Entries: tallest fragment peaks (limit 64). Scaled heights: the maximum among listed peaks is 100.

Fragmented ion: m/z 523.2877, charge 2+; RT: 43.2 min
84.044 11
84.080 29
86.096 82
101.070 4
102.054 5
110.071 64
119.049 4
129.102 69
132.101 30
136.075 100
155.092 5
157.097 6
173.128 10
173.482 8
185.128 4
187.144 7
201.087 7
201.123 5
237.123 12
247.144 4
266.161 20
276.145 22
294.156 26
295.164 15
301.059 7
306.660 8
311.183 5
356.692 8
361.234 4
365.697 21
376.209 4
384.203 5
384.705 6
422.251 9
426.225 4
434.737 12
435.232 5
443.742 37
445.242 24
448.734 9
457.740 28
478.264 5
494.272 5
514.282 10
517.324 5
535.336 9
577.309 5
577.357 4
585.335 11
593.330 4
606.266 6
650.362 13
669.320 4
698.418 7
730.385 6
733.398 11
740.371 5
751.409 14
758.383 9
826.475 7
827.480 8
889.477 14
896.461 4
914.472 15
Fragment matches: 84.08 is K-NH3 immonium, 86.10 is L/I immonium, 110.07 is H immonium, 129.10 is a2, 132.10 is y1, 136.08 is Y immonium, 157.10 is b2, 266.16 is a3, 276.15 is b3-H2O, 294.16 is b3, 295.16 is y2, 376.21 is b7^2, 422.25 is b4, 445.24 is y7^2, 448.73 is b8-H2O^2, 457.74 is b8^2, 494.27 is int(HKID), 514.28 is parent-H2O^2, 517.32 is b5-H2O, 535.34 is b5, 650.36 is b6, 733.40 is b7-H2O, 751.41 is b7, 889.48 is y7, 896.46 is b8-H2O, 914.47 is b8
Candidates, best first:
#1 GVHKIDTYL: confident, 99%
Elemental formula: C48H76N12O14; Calculated monoisotopic mass: 1044.5604 Da; Intensity explained: 69%; Bonds covered: 7 of 8; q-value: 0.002; Observed mass: 1044.561 Da; Residues whose order the peaks leave open: G1-V2

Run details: Taxonomy: Homo sapiens. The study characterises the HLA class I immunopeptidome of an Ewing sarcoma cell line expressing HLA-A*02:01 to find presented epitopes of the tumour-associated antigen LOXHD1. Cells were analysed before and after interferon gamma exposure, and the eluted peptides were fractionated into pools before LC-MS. Conditions of this sample: run type: fraction series; strain: SK-N-MC expressing HLA-A*02:01; material: cells; health: Ewing sarcoma; treatment: interferon gamma; dose: 100 IU/mL; time: 24 h; extract: HLA class I peptides (bb7.2 immunoprecipitation); fraction: 8. Enzyme: none (no digestion step). The mass spectrometer used was Orbitrap Fusion, with HCD as the fragmentation method.